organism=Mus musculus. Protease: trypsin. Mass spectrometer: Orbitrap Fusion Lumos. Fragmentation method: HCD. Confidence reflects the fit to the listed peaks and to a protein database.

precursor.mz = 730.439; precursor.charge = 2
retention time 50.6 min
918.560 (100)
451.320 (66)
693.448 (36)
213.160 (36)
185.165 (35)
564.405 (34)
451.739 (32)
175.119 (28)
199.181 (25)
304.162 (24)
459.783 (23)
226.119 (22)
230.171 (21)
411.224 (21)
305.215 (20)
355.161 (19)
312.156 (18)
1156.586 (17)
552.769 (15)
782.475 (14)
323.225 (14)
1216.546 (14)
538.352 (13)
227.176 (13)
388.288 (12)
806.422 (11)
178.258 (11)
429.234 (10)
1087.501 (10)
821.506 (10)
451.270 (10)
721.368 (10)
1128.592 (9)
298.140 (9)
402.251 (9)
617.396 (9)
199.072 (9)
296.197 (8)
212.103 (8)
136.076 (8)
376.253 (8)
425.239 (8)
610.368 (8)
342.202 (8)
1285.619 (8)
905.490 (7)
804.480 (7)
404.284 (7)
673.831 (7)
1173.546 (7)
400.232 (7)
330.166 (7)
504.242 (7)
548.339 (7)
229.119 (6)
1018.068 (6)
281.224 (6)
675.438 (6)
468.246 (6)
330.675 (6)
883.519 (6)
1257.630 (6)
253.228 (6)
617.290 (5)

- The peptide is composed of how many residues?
  The peptide is 10 residues long.

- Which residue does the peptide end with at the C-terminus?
  Lysine [K].

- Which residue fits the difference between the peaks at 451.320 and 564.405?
  The spacing of 113.085 matches leucine or isoleucine (L/I), whose residue mass is 113.084.

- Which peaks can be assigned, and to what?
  {"a2": 185.165, "b2": 213.160, "internal PQ": 226.119, "internal VE": 229.119, "tag ion": 305.215, "internal ESL-H2O": 312.156, "internal ESL": 330.166, "b3": 342.202, "internal PQE": 355.161, "b4-H2O": 411.224, "b4": 429.234, "y5-NH3^2": 451.270, "y1": 451.320, "y5^2": 459.783, "internal LPQE": 468.246, "y2": 564.405, "y3-H2O": 675.438, "y3": 693.448, "y4-NH3": 804.480, "y4": 821.506, "y5": 918.560}

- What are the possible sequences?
  LVESLPQEIK(tmtpro)
Match confidence: secure, 99%

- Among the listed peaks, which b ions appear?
  b2, b3 and b4.

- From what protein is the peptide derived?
  Large ribosomal subunit protein bL12m (Mrpl12, Q9DB15), residues 167 to 176.

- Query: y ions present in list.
  y1, y2, y3, y4 and y5.